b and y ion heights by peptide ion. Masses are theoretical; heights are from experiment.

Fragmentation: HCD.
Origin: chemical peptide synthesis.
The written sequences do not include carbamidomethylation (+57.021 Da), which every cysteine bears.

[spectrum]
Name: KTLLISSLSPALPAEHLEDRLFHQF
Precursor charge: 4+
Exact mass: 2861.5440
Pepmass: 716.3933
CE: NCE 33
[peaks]
x=166.086 y=2300 = y1,
x=230.150 y=200 = b2,
x=294.145 y=800 = y2,
x=343.234 y=200 = b3,
x=431.204 y=1400 = y3,
x=456.318 y=1000 = b4,
x=472.295 y=800 = b9²⁺,
x=481.746 y=200 = y7²⁺,
x=520.821 y=400 = b10²⁺,
x=546.939 y=1800 = y13³⁺,
x=569.402 y=1100 = b5,
x=584.634 y=300 = y14³⁺,
x=602.809 y=200 = y9²⁺,
x=640.664 y=1000 = y16³⁺,
x=656.434 y=400 = b6,
x=671.339 y=1200 = y10²⁺,
x=735.860 y=600 = y11²⁺,
x=736.380 y=700 = y19³⁺,
x=743.466 y=1800 = b7,
x=765.390 y=200 = y20³⁺,
x=771.378 y=1000 = y12²⁺,
x=819.905 y=9999 = y13²⁺,
x=847.457 y=800 = y6,
x=856.550 y=1300 = b8,
x=876.447 y=1400 = y14²⁺,
x=911.965 y=1100 = y15²⁺,
x=943.582 y=1400 = b9,
x=960.492 y=2900 = y16²⁺,
x=962.484 y=500 = y7,
x=1004.008 y=600 = y17²⁺,
x=1091.527 y=600 = y8,
x=1111.672 y=1000 = b11,
x=1204.611 y=500 = y9

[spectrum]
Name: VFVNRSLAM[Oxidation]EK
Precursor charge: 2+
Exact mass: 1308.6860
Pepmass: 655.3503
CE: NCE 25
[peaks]
x=147.113 y=7597 = y1,
x=247.144 y=7900 = b2,
x=276.155 y=6801 = y2,
x=423.191 y=5600 = y3,
x=494.228 y=3501 = y4,
x=517.776 y=1899 = b9²⁺,
x=532.282 y=7001 = y9²⁺,
x=582.298 y=1300 = b10²⁺,
x=605.816 y=9999 = y10²⁺,
x=616.357 y=1700 = b5,
x=816.473 y=7499 = b7,
x=850.445 y=1100 = y7,
x=887.510 y=8798 = b8,
x=964.488 y=3300 = y8,
x=1034.545 y=7299 = b9,
x=1063.556 y=6401 = y9,
x=1163.588 y=6201 = b10

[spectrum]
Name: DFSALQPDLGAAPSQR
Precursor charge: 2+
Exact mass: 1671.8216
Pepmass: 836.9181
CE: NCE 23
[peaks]
x=263.103 y=200 = b2,
x=350.135 y=200 = b3,
x=400.225 y=200 = y8²⁺,
x=421.172 y=1200 = b4,
x=487.262 y=1600 = y4,
x=506.265 y=700 = y10²⁺,
x=534.256 y=2199 = b5,
x=558.299 y=700 = y5,
x=570.294 y=500 = y11²⁺,
x=626.836 y=200 = y12²⁺,
x=629.337 y=200 = y6,
x=662.314 y=1899 = b6,
x=686.358 y=1000 = y7,
x=705.870 y=200 = y14²⁺,
x=799.442 y=400 = y8,
x=914.469 y=200 = y9,
x=987.478 y=300 = b9,
x=1011.522 y=9999 = y10,
x=1115.537 y=200 = b11,
x=1139.580 y=1999 = y11,
x=1186.574 y=600 = b12,
x=1252.664 y=600 = y12

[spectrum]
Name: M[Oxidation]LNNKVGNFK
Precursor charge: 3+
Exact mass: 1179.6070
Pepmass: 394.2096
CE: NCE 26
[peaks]
x=147.113 y=1300 = y1,
x=261.127 y=400 = b2,
x=282.661 y=700 = y5²⁺,
x=294.181 y=1300 = y2,
x=346.708 y=400 = y6²⁺,
x=375.170 y=200 = b3,
x=387.202 y=100 = b7²⁺,
x=403.730 y=800 = y7²⁺,
x=408.224 y=500 = y3,
x=444.224 y=100 = b8²⁺,
x=460.751 y=3300 = y8²⁺,
x=465.246 y=9999 = y4,
x=489.213 y=200 = b4,
x=517.293 y=2099 = y9²⁺,
x=564.314 y=4399 = y5,
x=617.308 y=200 = b5,
x=692.409 y=500 = y6,
x=806.452 y=300 = y7

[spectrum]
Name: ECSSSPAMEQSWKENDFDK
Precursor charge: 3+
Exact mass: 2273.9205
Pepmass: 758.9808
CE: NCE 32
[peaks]
x=147.113 y=1000 = y1,
x=262.140 y=1200 = y2,
x=290.081 y=1800 = b2,
x=377.113 y=300 = b3,
x=409.208 y=1500 = y3,
x=524.235 y=500 = y4,
x=584.767 y=100 = y9²⁺,
x=638.278 y=900 = y5,
x=648.796 y=300 = y10²⁺,
x=713.318 y=900 = y11²⁺,
x=767.321 y=1200 = y6,
x=778.838 y=1899 = y12²⁺,
x=814.357 y=1500 = y13²⁺,
x=862.883 y=9999 = y14²⁺,
x=895.416 y=1200 = y7,
x=906.399 y=2800 = y15²⁺,
x=949.915 y=1600 = y16²⁺,
x=993.431 y=2300 = y17²⁺,
x=1081.495 y=800 = y8,
x=1168.527 y=1100 = y9,
x=1296.585 y=600 = y10,
x=1425.628 y=500 = y11,
x=1556.669 y=100 = y12

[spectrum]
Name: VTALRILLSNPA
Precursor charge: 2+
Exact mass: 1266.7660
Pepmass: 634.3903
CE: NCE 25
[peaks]
x=187.108 y=9999 = y2,
x=201.123 y=500 = b2,
x=301.151 y=700 = y3,
x=388.183 y=700 = y4,
x=440.803 y=200 = b8²⁺,
x=484.319 y=100 = b9²⁺,
x=501.267 y=700 = y5,
x=541.346 y=1000 = b5,
x=589.866 y=200 = b11²⁺,
x=614.351 y=200 = y6,
x=654.430 y=200 = b6,
x=767.514 y=1300 = b7,
x=880.598 y=1800 = b8,
x=883.536 y=200 = y8,
x=967.630 y=900 = b9,
x=1067.657 y=500 = y10,
x=1081.673 y=6601 = b10

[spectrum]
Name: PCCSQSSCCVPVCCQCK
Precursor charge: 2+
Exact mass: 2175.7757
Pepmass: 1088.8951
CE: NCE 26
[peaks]
x=258.091 y=500 = b2,
x=307.143 y=300 = y2,
x=418.121 y=500 = b3,
x=435.202 y=200 = y3,
x=595.233 y=600 = y4,
x=633.212 y=800 = b5,
x=720.244 y=600 = b6,
x=755.263 y=1999 = y5,
x=951.385 y=9999 = y7,
x=967.307 y=400 = b8,
x=1050.453 y=600 = y8,
x=1127.337 y=500 = b9,
x=1210.484 y=700 = y9,
x=1226.406 y=3300 = b10,
x=1370.514 y=700 = y10,
x=1422.527 y=1000 = b12,
x=1457.546 y=800 = y11,
x=1544.578 y=1200 = y12,
x=1582.557 y=300 = b13,
x=1672.637 y=300 = y13,
x=1759.669 y=300 = y14,
x=1919.700 y=200 = y15

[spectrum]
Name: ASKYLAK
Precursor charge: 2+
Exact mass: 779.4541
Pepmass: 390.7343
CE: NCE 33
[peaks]
x=147.113 y=9999 = y1,
x=159.076 y=1500 = b2,
x=218.150 y=7402 = y2,
x=287.171 y=1000 = b3,
x=311.700 y=1300 = y5²⁺,
x=331.234 y=3999 = y3,
x=355.216 y=4299 = y6²⁺,
x=450.235 y=2300 = b4,
x=494.297 y=9901 = y4,
x=563.319 y=2700 = b5,
x=622.392 y=3501 = y5,
x=634.356 y=600 = b6,
x=709.424 y=4299 = y6